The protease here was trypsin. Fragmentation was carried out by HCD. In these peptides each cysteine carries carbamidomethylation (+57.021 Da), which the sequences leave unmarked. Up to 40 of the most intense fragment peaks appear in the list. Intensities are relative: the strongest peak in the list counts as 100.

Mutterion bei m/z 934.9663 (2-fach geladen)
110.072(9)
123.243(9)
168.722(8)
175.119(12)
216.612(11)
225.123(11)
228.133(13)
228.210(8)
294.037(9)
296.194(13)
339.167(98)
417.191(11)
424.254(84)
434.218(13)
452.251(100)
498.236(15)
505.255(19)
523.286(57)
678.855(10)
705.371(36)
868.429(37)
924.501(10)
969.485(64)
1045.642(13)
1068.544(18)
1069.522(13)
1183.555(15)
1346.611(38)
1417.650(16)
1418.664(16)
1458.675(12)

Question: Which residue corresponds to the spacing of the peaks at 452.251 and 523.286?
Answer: gap=71.035; residue=alanine (A); residue mass=71.037

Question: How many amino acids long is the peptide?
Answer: Residues: 16.

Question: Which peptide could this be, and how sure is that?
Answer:
* (pyro)-QLNIAYDVTYSLACVR (0.99)

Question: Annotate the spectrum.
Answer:
  175.12 y1
  434.22 y3
  505.26 y4
  705.37 y6
  868.43 y7
  969.49 y8
  1068.54 y9
  1183.56 y10
  1417.65 y12
  225.12 b2
  339.17 b3
  452.25 b4
  523.29 b5
  417.19 y3-NH3
  1418.66 b13-NH3
  424.25 a4
  228.13 internal-LN

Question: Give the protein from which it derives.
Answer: C-C chemokine receptor type 7 (CCR7, P32248), residues 303 to 318.

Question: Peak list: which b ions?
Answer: b2, b3, b4 and b5.

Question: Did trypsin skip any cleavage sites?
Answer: No missed sites.